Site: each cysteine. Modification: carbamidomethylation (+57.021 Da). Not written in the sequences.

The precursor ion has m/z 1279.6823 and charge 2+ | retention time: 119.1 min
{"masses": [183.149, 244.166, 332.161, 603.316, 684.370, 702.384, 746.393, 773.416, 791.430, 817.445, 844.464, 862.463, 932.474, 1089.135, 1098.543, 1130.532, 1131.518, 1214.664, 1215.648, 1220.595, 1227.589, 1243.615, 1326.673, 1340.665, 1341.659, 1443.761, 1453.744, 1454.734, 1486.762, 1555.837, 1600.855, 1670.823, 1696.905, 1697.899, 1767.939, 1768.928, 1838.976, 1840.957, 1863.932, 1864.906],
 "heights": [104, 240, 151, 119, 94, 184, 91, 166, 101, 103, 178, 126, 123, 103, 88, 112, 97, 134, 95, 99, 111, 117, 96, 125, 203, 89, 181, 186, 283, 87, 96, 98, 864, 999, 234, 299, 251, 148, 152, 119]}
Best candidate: FTTLTGVAAPLPIMNVDTDMIIPK
Probability correct: 0.90
Other candidates: none
Precursor mass error: -1.4 ppm
Explained intensity: 61%
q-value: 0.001
Protein match: 3-isopropylmalate dehydratase small subunit (leuD, A0ABX6EJY0)
Position in protein: 4-27
Fragment ions:
244.17	y2
817.45	y7
932.47	y8
1486.76	y13
1696.91	y15
1767.94	y16
1838.98	y17
791.43	b8
862.46	b9
332.16	b3-H2O
603.32	b6-H2O
702.38	b7-H2O
773.42	b8-H2O
844.46	b9-H2O
1697.90	y15 iso1
1768.93	y16 iso1

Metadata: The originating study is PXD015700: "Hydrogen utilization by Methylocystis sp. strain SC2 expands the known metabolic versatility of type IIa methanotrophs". Organism(s): Methylocystis hydrogenophila. Cell pellets lysed by sonication in 2% sodium deoxycholate with TCEP at 95 °C, alkylated with iodoacetamide, digested with LysC and trypsin, SDC removed with TFA, C18 desalted; label-free LC-MS/MS on Q Exactive. Conditions of this sample: strain: SC2; material: cells. Digestion enzyme: trypsin. The peptides were measured on Q Exactive.